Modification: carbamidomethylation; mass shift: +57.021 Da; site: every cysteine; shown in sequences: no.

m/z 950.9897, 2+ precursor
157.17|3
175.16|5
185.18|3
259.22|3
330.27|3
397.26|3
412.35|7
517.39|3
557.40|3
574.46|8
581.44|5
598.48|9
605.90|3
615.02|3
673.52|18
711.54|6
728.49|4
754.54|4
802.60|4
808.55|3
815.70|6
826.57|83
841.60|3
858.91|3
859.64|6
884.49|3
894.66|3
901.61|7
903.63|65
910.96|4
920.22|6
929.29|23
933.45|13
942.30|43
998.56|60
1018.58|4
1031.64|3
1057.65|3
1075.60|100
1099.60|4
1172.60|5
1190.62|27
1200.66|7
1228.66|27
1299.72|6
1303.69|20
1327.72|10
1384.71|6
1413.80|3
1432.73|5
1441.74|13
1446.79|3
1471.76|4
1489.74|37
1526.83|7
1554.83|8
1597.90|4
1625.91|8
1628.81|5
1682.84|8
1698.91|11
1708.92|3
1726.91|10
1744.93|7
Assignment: AIARGEIDGDTEVGGLATR
Assignment confidence: 99%
Molecular formula: C78H133N25O30
Theoretical neutral mass: 1899.9650 Da
Precursor mass error: -0.1 ppm
Bonds covered: 16 of 18
Neutral mass: 1899.965 Da
Fragment annotation:
- 1075.60: y11
- 826.57: b8
- 903.63: y9
- 998.56: b10
- 942.30: precursor-H2O++
- 1489.74: y15
- 1190.62: y12
- 1228.66: b12
- 1303.69: y13
- 673.52: y7
- 1441.74: b15
- 1698.91: y17-H2O or a18
- 1327.72: b13
- 1726.91: b18
- 598.48: b6
- 1554.83: b16
- 1625.91: b17
- 574.46: y6
- 412.35: b4
- 1200.66: a12
- 1526.83: a16
- 711.54: b7
- 1384.71: b14
- 1299.72: a13
- 175.16: y1
- 1628.81: y16-NH3
- 1432.73: y14
- 1172.60: y12-H2O
- 581.44: b6-NH3
- 1099.60: b11
- 1471.76: y15-H2O
- 802.60: y8
- 1018.58: y10
- 1597.90: a17
- 517.39: y5
- 1057.65: y11-H2O
- 330.27: y3-NH3
- 557.40: y6-NH3
- 185.18: b2
- 858.91: y17++
- 808.55: b8-H2O
- 1413.80: a15
- 259.22: y2-NH3
- 1708.92: b18-H2O

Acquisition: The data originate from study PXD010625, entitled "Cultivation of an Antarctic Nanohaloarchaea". Conditions of this sample: run type: fraction series; organism: Candidatus Nanohaloarchaeum antarcticus with Halorubrum lacusprofundi (enrichment co-culture); material: cells (whole cell protein extract); extract: SDS-PAGE gel slice, in-gel trypsin digest; fraction: gel slice below 52 kDa. Enzyme used for proteolysis: trypsin. The instrument was Orbitrap Fusion Lumos. Low-resolution MS/MS; allow 0.5 m/z on fragment masses.